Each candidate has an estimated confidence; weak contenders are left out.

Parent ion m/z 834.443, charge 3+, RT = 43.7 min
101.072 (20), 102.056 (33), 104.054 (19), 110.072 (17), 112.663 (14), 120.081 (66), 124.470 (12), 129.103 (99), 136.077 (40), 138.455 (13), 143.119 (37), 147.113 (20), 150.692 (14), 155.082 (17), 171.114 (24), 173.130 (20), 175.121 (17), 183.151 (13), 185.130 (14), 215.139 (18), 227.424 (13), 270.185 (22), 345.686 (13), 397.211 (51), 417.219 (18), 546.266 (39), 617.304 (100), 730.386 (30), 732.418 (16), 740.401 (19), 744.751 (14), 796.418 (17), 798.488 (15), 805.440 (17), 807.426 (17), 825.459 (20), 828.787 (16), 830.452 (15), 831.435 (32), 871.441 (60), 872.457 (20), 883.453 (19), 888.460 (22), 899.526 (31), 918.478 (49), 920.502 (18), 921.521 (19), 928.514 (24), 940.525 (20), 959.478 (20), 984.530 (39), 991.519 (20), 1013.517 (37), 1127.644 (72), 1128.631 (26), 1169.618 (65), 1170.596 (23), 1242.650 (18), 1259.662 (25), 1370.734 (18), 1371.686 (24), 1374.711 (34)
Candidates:
* IRGNDIAMIFQDPMTSLNPVLR, probable, 90%
Modified residues: none; Calculated monoisotopic mass: 2500.2930 Da; Matched intensity: 27%; Cleavages seen: 9 of 21; From protein: ABC transporter (DEACI_2836, A0A8S0VXQ4); Residues: 88-109; Order not shown by the fragments: I1-A7, P13-M14, S16-L21
Ion assignments: y10 (1127.644), Imm-F (120.081), b8 (871.441), b9 (984.530), y8 (899.526), b11 (1259.662), y15-H2O(2+) (872.457), Imm-Q (101.072), b7 (740.401), Imm-M (104.054), y11 (1242.650), y12 (1370.734), y14-NH3(2+) (807.426), y1 (175.121), y7 (798.488)

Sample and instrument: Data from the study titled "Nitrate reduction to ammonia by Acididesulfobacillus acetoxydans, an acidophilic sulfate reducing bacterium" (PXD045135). The sample was sourced from Acididesulfobacillus acetoxydans. Experimental condition: strain: DSM 29876; material: cells; medium: anoxic basal medium with glycerol and yeast extract; time: mid-exponential phase; treatment: sulfate as electron acceptor (20 mM sulfate). The peptides come from proteins digested with trypsin. The spectra come from Orbitrap Exploris 480, and fragmentation was by HCD.